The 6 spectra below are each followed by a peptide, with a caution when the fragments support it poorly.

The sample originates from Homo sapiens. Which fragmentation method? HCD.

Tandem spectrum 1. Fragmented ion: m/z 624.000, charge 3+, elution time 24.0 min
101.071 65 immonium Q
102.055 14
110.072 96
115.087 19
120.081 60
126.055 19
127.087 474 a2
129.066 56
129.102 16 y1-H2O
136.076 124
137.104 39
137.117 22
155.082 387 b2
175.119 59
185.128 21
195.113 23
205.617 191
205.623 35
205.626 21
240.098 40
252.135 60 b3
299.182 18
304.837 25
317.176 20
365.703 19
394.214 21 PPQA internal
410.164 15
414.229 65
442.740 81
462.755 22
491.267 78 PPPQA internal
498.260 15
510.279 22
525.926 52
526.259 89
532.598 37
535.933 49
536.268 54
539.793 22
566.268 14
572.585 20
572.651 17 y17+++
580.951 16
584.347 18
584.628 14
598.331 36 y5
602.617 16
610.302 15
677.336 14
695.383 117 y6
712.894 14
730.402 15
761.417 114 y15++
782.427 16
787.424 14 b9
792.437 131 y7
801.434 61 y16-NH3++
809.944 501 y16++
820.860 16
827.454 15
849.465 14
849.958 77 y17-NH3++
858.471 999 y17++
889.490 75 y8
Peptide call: GPPPQAAAPPPPPPPQPQ[+0.9840]K (uncertain); GPPPQAAAPPPPPPPQ[+0.9840]PQK (outside chance)
Measured neutral mass: 1868.978 Da

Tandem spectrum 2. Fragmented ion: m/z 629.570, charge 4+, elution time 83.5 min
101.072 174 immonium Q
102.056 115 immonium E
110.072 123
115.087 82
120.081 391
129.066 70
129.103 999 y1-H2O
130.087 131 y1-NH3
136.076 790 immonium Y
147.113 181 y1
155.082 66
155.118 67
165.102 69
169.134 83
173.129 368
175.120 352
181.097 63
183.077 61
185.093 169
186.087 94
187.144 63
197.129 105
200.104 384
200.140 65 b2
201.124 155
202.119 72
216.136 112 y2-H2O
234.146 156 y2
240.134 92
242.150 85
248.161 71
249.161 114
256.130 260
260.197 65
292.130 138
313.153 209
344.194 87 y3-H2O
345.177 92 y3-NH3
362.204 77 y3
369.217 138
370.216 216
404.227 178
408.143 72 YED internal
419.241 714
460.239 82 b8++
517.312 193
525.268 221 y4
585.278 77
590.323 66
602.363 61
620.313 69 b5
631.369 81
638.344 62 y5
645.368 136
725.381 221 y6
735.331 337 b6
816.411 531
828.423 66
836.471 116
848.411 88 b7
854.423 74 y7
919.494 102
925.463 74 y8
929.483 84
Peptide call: KAQYEDIAQKSKAEAESLYQSK (secure)
Chemical formula: C109H175N29O39; Monoisotopic mass: 2514.2602 Da; Bond coverage: 13 of 21; Measured neutral mass: 2514.251 Da

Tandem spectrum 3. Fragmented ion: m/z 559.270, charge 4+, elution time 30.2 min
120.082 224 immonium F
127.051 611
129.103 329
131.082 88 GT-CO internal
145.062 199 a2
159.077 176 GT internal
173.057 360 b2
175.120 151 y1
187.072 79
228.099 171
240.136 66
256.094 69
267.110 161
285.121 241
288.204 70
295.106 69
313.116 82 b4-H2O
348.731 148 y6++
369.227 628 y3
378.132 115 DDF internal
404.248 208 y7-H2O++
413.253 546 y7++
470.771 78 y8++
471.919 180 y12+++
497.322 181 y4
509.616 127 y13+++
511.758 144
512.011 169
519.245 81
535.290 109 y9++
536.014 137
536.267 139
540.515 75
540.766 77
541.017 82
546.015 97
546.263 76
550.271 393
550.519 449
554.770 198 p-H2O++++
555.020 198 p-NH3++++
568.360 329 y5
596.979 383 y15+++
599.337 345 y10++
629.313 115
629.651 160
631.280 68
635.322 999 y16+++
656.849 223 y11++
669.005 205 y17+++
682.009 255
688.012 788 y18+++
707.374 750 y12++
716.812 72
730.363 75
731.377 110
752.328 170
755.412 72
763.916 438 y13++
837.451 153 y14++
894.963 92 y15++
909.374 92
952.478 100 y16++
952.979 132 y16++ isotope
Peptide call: GDGTDDFLTDKEDEKAKPPR (probable)
Chemical formula: C94H148N26O37; Monoisotopic mass: 2233.0499 Da; Bond coverage: 17 of 19; Measured neutral mass: 2233.051 Da

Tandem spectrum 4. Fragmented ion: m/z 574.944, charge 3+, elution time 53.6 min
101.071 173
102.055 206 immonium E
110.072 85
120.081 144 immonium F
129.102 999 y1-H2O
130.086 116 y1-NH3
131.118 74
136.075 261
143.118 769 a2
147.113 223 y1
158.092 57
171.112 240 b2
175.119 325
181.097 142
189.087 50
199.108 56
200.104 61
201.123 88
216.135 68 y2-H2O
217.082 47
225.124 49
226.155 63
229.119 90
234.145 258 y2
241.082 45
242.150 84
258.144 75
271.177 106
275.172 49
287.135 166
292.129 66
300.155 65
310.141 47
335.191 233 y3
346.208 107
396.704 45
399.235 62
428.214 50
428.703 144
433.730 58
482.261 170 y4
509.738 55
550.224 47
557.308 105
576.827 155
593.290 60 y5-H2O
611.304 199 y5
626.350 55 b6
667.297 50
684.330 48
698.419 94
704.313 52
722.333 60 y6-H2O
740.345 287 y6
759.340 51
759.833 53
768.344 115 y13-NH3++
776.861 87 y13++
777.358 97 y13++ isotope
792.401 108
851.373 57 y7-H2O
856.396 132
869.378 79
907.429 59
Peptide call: AVKPTENNEEEFTSK (secure)
Chemical formula: C73H115N19O29; Monoisotopic mass: 1721.8108 Da; Bond coverage: 8 of 14; Measured neutral mass: 1721.810 Da

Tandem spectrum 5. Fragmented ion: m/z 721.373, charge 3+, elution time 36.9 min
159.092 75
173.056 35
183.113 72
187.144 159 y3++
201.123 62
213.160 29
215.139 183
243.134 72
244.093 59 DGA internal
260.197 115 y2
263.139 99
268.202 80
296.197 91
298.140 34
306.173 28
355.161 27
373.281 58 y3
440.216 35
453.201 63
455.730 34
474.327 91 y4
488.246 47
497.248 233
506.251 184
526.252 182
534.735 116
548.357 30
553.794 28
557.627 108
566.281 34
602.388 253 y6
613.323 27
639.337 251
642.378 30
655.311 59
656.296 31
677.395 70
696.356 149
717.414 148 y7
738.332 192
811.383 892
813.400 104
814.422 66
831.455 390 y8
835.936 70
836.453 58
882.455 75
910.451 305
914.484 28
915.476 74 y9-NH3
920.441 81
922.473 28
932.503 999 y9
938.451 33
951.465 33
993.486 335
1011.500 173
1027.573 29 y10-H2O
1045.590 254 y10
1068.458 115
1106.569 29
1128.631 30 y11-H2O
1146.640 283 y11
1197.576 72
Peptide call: [+42.0106]-M[+15.9949]LVDDIGDVTITNDGATILK (probable)
Chemical formula: C92H156N22O35S; Monoisotopic mass: 2161.0824 Da; Bond coverage: 9 of 19; Measured neutral mass: 2161.097 Da

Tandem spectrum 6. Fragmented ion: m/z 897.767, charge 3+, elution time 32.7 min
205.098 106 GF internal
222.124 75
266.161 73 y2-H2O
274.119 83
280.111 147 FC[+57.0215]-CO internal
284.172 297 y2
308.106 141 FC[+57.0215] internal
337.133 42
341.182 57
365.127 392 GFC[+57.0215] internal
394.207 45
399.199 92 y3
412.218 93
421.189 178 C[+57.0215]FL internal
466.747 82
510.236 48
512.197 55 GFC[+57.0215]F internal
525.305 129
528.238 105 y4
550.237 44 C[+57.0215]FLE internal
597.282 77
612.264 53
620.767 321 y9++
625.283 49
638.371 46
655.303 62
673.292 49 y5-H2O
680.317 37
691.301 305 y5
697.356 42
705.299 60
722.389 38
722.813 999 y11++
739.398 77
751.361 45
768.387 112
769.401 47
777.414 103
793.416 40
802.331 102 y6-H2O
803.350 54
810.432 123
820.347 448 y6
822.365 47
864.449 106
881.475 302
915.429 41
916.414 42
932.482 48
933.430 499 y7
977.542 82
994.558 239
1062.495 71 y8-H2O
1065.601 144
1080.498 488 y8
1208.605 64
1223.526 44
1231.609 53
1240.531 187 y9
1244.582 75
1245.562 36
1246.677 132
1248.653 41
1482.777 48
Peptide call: HQPDDKKKNRGFC[+57.0215]FLEYEDHK (probable)
Chemical formula: C118H175N35O36S; Monoisotopic mass: 2690.2660 Da; Bond coverage: 9 of 20; Measured neutral mass: 2690.279 Da